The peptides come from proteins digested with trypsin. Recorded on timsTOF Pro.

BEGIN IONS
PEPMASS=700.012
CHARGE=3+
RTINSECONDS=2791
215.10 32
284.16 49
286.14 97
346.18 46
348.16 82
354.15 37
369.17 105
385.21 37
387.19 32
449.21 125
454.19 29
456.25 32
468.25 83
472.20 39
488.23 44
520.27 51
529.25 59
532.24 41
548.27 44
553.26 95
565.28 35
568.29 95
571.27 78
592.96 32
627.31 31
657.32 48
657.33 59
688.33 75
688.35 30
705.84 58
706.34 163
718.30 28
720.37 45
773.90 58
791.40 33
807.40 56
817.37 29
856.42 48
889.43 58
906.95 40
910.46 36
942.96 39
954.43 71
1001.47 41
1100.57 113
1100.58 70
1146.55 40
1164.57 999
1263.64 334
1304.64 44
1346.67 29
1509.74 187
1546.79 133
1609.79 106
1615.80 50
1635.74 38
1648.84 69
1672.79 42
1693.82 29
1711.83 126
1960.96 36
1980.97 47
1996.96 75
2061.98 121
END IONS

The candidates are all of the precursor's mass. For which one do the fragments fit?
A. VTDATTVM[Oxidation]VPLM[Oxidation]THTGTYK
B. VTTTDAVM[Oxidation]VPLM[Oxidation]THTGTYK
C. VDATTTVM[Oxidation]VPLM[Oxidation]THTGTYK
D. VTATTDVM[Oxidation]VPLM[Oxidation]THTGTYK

Selected: C, VDATTTVM[Oxidation]VPLM[Oxidation]THTGTYK.

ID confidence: 99%
Peak annotations: 215.10 [b2], 286.14 [b3], 346.18 [VM[Oxidation]V internal], 348.16 [TVM[Oxidation] internal], 369.17 [b4-H2O], 387.19 [b4], 449.21 [TTVM[Oxidation] internal], 468.25 [y4], 488.23 [b5], 571.27 [b6-H2O], 688.33 [y6-H2O], 688.35 [b7], 705.84 [y12²⁺], 706.34 [y6], 807.40 [y7], 817.37 [b8-H2O], 856.42 [y15²⁺], 906.95 [y16²⁺], 954.43 [y8], 1100.57 [y10-CH4SO], 1146.55 [y10-H2O], 1164.57 [y10], 1263.64 [y11], 1346.67 [y12-CH4SO], 1509.74 [y13], 1546.79 [y14-CH4SO], 1693.82 [y15-H2O], 1711.83 [y15]